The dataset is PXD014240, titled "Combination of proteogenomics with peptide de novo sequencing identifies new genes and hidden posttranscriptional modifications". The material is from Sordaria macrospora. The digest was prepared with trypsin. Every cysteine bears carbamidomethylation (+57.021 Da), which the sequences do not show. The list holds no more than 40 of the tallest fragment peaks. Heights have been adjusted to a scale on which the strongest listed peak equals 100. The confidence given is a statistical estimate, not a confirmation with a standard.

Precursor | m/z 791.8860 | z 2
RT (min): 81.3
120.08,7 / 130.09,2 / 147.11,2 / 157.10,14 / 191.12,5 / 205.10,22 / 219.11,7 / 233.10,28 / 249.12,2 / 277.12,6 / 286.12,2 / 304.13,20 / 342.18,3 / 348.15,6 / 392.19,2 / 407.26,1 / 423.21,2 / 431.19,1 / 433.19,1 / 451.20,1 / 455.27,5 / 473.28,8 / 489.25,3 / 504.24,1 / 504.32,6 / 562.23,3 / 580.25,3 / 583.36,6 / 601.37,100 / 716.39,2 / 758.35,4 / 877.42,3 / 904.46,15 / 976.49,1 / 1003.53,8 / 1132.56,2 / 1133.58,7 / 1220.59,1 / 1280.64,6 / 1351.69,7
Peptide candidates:
* TMAFEVGMDPPFLK 99%
Calculated monoisotopic mass: 1581.7571 Da; Explained intensity: 85%; Bond coverage: 10 of 13; Organism: Sordaria macrospora; Observed mass: 1581.757 Da
Ions assigned:
m/z 120.08: imm F
m/z 130.09: y_1-NH3
m/z 147.11: y_1
m/z 157.10: internal-VG
m/z 191.12: internal-AF-CO
m/z 205.10: a_2
m/z 219.11: internal-AF
m/z 233.10: b_2
m/z 249.12: internal-FE-CO
m/z 277.12: internal-FE
m/z 286.12: b_3-H2O
m/z 304.13: b_3
m/z 342.18: internal-PPF
m/z 348.15: internal-AFE
m/z 407.26: y_3
m/z 423.21: a_4
m/z 433.19: b_4-H2O
m/z 451.20: b_4
m/z 455.27: internal-PPFL
m/z 504.32: y_4
m/z 562.23: b_5-H2O
m/z 580.25: b_5
m/z 601.37: y_5
m/z 716.39: y_6
m/z 904.46: y_8
m/z 1003.53: y_9
m/z 1132.56: y_10